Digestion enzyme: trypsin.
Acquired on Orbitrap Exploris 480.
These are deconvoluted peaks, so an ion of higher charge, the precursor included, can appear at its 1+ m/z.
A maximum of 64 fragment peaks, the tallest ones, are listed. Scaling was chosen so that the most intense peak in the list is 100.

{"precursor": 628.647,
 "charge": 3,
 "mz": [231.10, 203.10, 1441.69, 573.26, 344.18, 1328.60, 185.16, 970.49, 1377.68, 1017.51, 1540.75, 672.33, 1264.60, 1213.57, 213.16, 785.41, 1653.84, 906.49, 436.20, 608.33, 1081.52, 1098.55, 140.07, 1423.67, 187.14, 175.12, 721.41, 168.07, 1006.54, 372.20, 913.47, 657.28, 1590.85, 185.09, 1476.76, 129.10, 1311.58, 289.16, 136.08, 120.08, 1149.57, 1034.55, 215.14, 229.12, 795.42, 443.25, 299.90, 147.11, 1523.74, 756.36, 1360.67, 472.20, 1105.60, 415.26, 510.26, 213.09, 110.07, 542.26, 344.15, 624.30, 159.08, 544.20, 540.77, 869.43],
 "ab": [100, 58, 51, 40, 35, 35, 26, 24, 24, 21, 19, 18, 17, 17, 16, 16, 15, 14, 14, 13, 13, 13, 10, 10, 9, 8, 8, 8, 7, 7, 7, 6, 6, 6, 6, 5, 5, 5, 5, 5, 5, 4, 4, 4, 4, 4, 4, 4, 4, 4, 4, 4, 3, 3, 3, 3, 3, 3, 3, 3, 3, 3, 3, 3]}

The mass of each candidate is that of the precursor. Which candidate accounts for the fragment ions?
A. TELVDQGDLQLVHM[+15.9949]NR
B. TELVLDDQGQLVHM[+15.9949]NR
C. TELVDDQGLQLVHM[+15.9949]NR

It's B: TELVLDDQGQLVHM[+15.9949]NR. b and y ions matched to peaks: 13 for A, 17 for B and 13 for C.

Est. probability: 99%
Assigned peaks: {"y1": 175.12, "y2": 289.16, "y3": 436.20, "y4": 573.26, "y5": 672.33, "y6": 785.41, "y7": 913.47, "y8": 970.49, "y9": 1098.55, "y10": 1213.57, "y11": 1328.60, "y12": 1441.69, "y13": 1540.75, "y14": 1653.84, "b2": 231.10, "b3": 344.18, "b4": 443.25, "y3-CH4SO": 372.20, "y5-CH4SO": 608.33, "y6-CH4SO": 721.41, "y8-CH4SO": 906.49, "y9-CH4SO": 1034.55, "y10-CH4SO": 1149.57, "y11-CH4SO": 1264.60, "y11-NH3": 1311.58, "y12-CH4SO": 1377.68, "y12-H2O": 1423.67, "y13-CH4SO": 1476.76, "b2-H2O": 213.09, "b10-H2O": 1081.52, "a2": 203.10, "a4": 415.26, "int. LV-CO": 185.16, "int. LV": 213.16, "int. LD": 229.12, "int. LDD": 344.15, "int. LDDQ": 472.20, "immonium H": 110.07}